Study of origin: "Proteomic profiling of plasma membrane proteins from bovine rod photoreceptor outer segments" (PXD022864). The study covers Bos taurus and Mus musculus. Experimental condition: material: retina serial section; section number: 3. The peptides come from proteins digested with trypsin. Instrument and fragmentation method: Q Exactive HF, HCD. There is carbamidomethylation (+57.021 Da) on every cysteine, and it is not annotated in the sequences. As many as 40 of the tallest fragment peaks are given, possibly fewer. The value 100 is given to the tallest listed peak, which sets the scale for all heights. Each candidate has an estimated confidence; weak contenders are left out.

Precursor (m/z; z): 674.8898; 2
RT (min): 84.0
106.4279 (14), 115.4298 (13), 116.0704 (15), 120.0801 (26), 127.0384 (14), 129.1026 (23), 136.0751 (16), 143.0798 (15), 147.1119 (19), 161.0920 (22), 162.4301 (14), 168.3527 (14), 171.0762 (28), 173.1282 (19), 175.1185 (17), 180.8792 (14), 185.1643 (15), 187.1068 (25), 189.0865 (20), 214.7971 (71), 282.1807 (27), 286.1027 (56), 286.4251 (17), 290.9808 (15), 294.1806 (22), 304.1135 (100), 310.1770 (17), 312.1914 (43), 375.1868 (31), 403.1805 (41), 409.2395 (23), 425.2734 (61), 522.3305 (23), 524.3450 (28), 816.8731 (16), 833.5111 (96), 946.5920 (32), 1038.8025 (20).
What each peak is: y1 at 147.1119, y2 at 310.1770, y3 at 409.2395, y4 at 522.3305, y7 at 833.5111, y8 at 946.5920, b2 at 189.0865, b3 at 304.1135, b4 at 403.1805, y1-H2O at 129.1026, b2-H2O at 171.0762, b3-H2O at 286.1027, a2 at 161.0920, a4 at 375.1868, int LPT-H2O at 294.1806, int LPT at 312.1914, int LPTL at 425.2734, int PTLLV at 524.3450, Imm-Y at 136.0751
Call: STDVLPTLLVYK
Estimated probability: 99%
PTMs: none | Molecular formula: C63H105N13O19 | Intensity explained: 65% | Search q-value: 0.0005 | Species: Mus musculus | Neutral mass: 1347.765 Da | Stretches of unproven order: S1-T2, P6-L8